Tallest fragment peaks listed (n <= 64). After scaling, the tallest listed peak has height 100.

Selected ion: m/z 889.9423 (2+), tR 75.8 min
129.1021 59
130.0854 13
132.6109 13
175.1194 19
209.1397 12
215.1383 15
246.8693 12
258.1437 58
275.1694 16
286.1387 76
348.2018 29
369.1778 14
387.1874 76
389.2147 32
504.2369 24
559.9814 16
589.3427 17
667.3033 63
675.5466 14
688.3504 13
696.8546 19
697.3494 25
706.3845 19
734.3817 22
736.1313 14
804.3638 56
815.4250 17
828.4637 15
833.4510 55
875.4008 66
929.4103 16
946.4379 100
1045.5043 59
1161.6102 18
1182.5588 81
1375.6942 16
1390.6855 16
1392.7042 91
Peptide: [Formyl]-SGLTPLHVAAHYDNQK (confidence 80%) or S[Formyl]GLTPLHVAAHYDNQK (confidence 5%) or none of these (confidence 15%)
The fragments leave the site open.
From protein: Ankyrin-3 (Ank3, G5E8K5); Protein's organism: Mus musculus; Precursor neutral mass: 1777.870 Da
Fragment assignments, assuming the first:
129.1021	y1-H2O
130.0854	y1-NH3
215.1383	int. LT
258.1437	a3
275.1694	y2
286.1387	b3
348.2018	int. PLH
369.1778	b4-H2O
387.1874	b4
389.2147	y3
504.2369	y4
589.3427	int. PLHVAA
667.3033	y5
696.8546	y12 2+
706.3845	a7
734.3817	b7
804.3638	y6
833.4510	b8
875.4008	y7
929.4103	y8-NH3
946.4379	y8
1045.5043	y9
1182.5588	y10
1390.6855	b13
1392.7042	y12

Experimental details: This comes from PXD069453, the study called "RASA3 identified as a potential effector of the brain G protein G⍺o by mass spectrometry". Organism of origin: Mus musculus. The sample: material: whole brain lysate immunoprecipitate; treatment: anti-Gαo IP, GDP; dose: 100 µM nucleotide; extract: gel plug in-gel tryptic digest. Proteins were digested with trypsin. The fragmentation method was HCD, and the measurements were made on Q Exactive Plus.